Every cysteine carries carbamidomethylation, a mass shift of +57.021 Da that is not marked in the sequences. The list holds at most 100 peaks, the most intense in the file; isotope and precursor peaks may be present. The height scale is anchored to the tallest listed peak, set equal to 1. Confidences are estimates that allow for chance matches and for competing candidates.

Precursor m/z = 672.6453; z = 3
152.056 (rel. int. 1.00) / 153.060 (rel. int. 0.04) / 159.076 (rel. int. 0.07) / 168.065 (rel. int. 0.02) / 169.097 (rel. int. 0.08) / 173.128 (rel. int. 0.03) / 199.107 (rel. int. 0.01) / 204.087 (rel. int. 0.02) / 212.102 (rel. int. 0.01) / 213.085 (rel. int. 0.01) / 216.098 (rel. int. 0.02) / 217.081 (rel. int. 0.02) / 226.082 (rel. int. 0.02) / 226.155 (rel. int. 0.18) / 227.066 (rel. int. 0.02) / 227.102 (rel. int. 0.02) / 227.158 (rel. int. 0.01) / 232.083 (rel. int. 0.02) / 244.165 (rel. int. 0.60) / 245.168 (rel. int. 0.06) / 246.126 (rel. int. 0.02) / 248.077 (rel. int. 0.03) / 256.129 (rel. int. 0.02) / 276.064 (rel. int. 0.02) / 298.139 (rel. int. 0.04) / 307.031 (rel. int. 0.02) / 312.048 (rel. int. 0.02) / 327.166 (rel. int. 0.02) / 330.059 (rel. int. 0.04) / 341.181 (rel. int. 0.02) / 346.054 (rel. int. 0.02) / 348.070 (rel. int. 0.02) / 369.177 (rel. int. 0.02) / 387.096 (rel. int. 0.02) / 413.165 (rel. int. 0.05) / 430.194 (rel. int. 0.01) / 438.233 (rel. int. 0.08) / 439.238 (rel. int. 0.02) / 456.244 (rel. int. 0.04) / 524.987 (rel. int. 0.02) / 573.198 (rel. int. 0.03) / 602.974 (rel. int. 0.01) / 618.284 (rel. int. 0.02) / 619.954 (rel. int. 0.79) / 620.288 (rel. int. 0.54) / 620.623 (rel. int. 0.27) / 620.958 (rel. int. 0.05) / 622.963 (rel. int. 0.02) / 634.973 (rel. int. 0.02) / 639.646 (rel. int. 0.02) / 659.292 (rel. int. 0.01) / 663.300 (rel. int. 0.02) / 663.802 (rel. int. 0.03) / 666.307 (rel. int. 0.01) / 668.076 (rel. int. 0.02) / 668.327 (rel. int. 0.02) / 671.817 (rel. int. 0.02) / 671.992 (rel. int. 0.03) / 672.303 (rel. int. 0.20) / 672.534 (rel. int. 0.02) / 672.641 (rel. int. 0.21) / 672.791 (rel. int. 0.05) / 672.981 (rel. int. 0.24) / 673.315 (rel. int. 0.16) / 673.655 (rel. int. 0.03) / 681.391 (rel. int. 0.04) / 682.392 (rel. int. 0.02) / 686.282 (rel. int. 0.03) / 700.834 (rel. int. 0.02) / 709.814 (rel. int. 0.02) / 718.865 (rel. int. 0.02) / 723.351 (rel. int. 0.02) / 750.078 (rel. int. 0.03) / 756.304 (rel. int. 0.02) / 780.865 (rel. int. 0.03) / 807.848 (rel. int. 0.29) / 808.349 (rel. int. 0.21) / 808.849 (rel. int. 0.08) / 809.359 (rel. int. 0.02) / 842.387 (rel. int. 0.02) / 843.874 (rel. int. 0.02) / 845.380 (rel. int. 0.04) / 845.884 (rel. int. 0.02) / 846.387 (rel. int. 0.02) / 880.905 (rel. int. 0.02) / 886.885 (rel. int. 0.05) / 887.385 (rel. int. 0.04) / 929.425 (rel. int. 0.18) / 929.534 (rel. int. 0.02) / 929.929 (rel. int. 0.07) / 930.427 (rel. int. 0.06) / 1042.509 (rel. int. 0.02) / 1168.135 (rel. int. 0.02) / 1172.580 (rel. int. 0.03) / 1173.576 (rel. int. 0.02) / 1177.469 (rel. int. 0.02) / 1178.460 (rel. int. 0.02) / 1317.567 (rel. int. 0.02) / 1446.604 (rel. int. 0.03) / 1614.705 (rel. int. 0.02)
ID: SAPAEDCISSSTEPKPDPK
How sure: confident, 99%
Molecular formula: C83H134N22O34S; Monoisotopic mass: 2014.9154 Da; Matched intensity: 59%; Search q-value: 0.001; Order not shown by the fragments: S1-A2, C7-I8, S9-E13, P14-K15, P16-D17, P18-K19
Explained peaks: b2 159.076, y2-H2O 226.155, y2-H2O iso1 227.158, y2 244.165, y2 iso1 245.168, b3 256.129, int. PAE 298.139, b4 327.166, y3-H2O 341.181, int. APAE 369.177, int. PAED 413.165, y4-H2O 438.233, y4-H2O iso1 439.238, y4 456.244, int. PAEDC 573.198, y17+++ 619.954, y17+++ iso1 620.288, y17+++ iso2 620.623, y17+++ iso3 620.958, parent+++ 672.641, parent+++ iso1 672.981, parent+++ iso2 673.315, parent+++ iso3 673.655, y6 681.391, y6 iso1 682.392, int. PAEDCI 686.282, y13++ 723.351, y14++ 780.865, y15++ 845.380, y15++ iso1 845.884, y15++ iso2 846.387, y16++ 880.905, b17++ 886.885, b17++ iso1 887.385, y17++ 929.425, y17++ iso1 929.929, y17++ iso2 930.427, y11 1172.580, y11 iso1 1173.576

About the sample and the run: Protease: trypsin. Ion dissociation was performed by HCD.